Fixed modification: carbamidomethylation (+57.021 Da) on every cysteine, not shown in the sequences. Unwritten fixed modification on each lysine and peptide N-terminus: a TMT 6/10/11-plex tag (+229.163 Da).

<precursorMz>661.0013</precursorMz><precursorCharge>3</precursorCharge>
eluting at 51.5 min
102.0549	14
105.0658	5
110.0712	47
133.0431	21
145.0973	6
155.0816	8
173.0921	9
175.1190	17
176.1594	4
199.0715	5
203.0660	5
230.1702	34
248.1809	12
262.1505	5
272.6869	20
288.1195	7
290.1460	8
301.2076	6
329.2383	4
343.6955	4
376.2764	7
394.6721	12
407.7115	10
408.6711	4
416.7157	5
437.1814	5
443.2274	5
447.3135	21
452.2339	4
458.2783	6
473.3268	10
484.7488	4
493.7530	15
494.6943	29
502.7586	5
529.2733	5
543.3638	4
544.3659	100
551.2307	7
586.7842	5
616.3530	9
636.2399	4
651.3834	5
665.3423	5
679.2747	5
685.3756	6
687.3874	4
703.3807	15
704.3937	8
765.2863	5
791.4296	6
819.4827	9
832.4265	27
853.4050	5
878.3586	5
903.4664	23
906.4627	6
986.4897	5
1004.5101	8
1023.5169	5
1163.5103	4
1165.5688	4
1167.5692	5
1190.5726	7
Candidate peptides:
1. VETGSEATADSCPKA	0.99
Modified residues: only the fixed ones
Monoisotopic mass: 1979.9876 Da
Error: -2.8 ppm
Matched intensity: 50%
Bonds covered: 12 of 14
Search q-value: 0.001
Order taken from the database: T3-G4, K14-A15
Interpreted peaks:
  544.3659 y3
  230.1702 tag ion
  832.4265 b6
  903.4664 b7
  133.0431 C(cam) immonium
  447.3135 y2
  272.6869 y3++
  703.3807 b5
  102.0549 E immonium
  616.3530 b4
  1004.5101 b8
  704.3937 y4
  1190.5726 b10
  288.1195 int. ETG
  458.2783 b2
  906.4627 y6
  685.3756 b5-H2O
  791.4296 y5
  986.4897 b8-H2O
  329.2383 b1

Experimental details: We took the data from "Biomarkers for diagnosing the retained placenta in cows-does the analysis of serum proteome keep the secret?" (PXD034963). The sample comes from Bos taurus. Sample conditions: material: serum; time: 12-24 h after calving; mixed groups: retained placenta and physiologic puerperium samples plus pooled internal standard. The protein sample was treated with trypsin for digestion. Data acquired on Q Exactive.